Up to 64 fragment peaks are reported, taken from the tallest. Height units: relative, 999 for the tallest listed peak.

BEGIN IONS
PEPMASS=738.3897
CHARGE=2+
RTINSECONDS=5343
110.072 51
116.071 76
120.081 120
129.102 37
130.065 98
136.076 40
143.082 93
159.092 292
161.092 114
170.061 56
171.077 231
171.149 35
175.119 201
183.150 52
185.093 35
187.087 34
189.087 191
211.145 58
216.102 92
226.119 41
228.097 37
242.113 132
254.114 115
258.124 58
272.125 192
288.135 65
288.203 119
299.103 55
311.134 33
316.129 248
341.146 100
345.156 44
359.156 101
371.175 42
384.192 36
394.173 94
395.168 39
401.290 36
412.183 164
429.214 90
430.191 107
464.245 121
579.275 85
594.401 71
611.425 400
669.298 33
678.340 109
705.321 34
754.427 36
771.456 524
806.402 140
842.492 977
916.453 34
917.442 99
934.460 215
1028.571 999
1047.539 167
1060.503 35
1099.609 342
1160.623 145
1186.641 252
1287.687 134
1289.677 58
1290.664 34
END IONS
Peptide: STTSAWAC(+57.02)PLILR
Probability correct: 99%
Modified residues: carbamidomethylation on C8
Molecular formula: C65H106N18O19S
Calculated mass: 1474.7602 Da
Precursor error: +3.1 ppm
Protein: Glutathione hydrolase 6 (GGT6, Q6P531)
Protein positions: 393-405
Observed mass: 1474.765 Da
Ion assignments:
  159.092 Imm-W
  161.092 a2
  171.077 b2-H2O
  175.119 y1
  183.150 int(PL-CO)
  189.087 b2
  211.145 int(PL)
  258.124 int(AW)
  272.125 b3-H2O
  288.203 y2
  345.156 int(SAW)
  359.156 b4-H2O
  371.175 int(C(+57.02)PL)
  401.290 y3
  430.191 b5-H2O
  594.401 y5-NH3
  611.425 y5
  705.321 b7
  754.427 y6-NH3
  771.456 y6
  842.492 y7
  1028.571 y8
  1099.609 y9
  1186.641 y10
  1287.687 y11
Probable second peptide in the scan: WELLQQVDTSTR, charge 2, m/z 738.38; its peaks: b2 316.129, b3 429.214, y4 464.245, y5 579.275, y6 678.340, y7 806.402, y8 934.460, y9 1047.539, y10 1160.623, y11 1289.677

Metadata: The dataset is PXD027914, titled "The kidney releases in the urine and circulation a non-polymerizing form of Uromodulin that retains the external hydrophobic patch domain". In terms of species, the sample is from Homo sapiens. Recorded for this sample: material: urine; method: Orbitrap Exploris 480, FAIMS 3 compensation voltages, 180 min gradient. The proteins had been digested by trypsin. Fragmented by HCD.